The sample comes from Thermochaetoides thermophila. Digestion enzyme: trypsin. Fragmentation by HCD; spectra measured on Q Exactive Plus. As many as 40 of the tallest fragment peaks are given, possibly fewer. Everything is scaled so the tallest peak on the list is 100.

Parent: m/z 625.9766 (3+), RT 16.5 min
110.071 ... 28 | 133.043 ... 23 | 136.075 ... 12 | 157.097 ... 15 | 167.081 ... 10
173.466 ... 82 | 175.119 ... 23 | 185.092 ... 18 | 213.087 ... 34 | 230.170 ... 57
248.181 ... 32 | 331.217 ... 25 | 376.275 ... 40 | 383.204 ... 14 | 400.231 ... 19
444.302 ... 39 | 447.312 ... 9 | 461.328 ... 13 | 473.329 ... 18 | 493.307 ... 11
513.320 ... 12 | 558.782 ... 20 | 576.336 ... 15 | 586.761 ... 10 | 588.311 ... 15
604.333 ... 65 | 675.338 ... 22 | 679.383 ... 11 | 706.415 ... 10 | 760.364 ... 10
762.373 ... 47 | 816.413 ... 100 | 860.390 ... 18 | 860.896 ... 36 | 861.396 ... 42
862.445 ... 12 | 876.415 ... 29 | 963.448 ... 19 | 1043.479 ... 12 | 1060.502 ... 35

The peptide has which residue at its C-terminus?
It is arginine (R).

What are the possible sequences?
[TMT6plex]-TLC[Carbamidomethyl]PDPSNSSSTPQR (prob. 99%)

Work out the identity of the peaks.
175.119 → y1+
400.231 → y3+
588.311 → y5+
675.338 → y6+
762.373 → y7+
876.415 → y8+
963.448 → y9+
1060.502 → y10+
331.217 → b1+
444.302 → b2+
604.333 → b3+
816.413 → b5+
383.204 → y3-NH3+
1043.479 → y10-NH3+
576.336 → a3+
157.097 → internal PS-CO
167.081 → internal PS-H2O
185.092 → internal PS
213.087 → internal PD
133.043 → Imm-C(cam)
230.170 → whole tag